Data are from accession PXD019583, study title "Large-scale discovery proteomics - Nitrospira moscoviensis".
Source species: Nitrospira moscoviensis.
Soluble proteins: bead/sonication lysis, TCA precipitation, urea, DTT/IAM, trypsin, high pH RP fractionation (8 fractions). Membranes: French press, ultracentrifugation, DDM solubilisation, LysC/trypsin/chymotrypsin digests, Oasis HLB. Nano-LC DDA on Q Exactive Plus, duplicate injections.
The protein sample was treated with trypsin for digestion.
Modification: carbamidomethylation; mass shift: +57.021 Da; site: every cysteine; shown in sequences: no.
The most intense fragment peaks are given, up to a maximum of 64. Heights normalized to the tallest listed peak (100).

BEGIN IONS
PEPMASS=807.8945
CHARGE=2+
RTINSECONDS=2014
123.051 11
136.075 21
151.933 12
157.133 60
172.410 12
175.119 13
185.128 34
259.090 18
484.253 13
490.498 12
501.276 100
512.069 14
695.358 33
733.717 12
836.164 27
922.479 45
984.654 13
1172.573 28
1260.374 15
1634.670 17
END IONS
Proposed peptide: ALEESYLNGHPTQR, 0.90
PTMs: none; Formula: C69H107N21O24; Calculated mass: 1613.7798 Da; Precursor mass error: -3.3 ppm; Intensity explained: 72%; Bonds covered: 6 of 13; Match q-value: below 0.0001; Source protein: Cysteine desulfurase IscS (iscS, A0A0K2GIC1); Protein positions: 284-297; Protein's organism: Nitrospira moscoviensis; Order not fixed by the main ion series: A1-L2, S5-Y6, L7-N8, G9-H10, P11-Q13
Assigned peaks:
- imm. Y, 136.075
- a(2)+, 157.133
- y(1)+, 175.119
- b(2)+, 185.128
- internal EE, 259.090
- y(4)-NH3+, 484.253
- y(4)+, 501.276
- y(6)+, 695.358
- y(8)+, 922.479
- y(10)+, 1172.573